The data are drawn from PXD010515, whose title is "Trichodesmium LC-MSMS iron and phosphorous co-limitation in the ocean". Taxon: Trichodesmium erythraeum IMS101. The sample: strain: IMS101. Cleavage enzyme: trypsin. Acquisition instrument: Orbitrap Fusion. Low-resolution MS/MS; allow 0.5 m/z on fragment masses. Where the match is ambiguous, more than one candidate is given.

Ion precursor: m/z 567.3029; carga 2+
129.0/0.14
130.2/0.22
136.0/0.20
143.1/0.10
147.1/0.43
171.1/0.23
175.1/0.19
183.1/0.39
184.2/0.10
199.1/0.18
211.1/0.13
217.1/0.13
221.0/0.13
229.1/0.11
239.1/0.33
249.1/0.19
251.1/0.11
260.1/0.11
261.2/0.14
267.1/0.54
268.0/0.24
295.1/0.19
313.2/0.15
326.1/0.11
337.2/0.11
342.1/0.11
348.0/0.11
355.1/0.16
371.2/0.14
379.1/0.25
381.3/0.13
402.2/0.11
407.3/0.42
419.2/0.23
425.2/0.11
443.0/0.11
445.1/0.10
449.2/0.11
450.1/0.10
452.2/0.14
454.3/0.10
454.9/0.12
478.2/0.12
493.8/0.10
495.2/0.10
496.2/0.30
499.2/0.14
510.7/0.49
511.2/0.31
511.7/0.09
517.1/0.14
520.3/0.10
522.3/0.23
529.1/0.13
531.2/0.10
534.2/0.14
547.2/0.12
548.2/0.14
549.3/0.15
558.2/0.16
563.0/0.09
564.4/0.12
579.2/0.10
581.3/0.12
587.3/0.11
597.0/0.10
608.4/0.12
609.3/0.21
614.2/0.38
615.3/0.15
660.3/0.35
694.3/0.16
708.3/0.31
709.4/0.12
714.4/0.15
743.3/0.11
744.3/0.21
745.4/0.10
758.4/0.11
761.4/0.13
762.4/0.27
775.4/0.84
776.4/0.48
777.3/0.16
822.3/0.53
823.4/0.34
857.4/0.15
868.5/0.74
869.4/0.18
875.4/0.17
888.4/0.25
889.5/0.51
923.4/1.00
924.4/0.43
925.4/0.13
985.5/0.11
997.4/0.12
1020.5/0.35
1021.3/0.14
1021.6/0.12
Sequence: IPTNWDFLK (confidence 99%)
Formula: C55H80N12O14
Calculated mass: 1132.5917 Da
Bonds covered: 8 of 8
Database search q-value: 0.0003
Source protein: ABC-1 (Tery_3828, Q10Y03)
Residues: 415-423
Species: Trichodesmium erythraeum
Residues the ladder does not order: none
Ions assigned:
ion	m/z
y1	147.1
y2	260.1
y3	407.3
y4	522.3
y5	708.3
y6	822.3
y7	923.4
y8	1020.5
y8^2+	510.7
b2	211.1
b7-NH3	857.4
a2	183.1
parent-H2O^2+	558.2
y5 isotope	709.4
y6 isotope	823.4
y7 isotope	924.4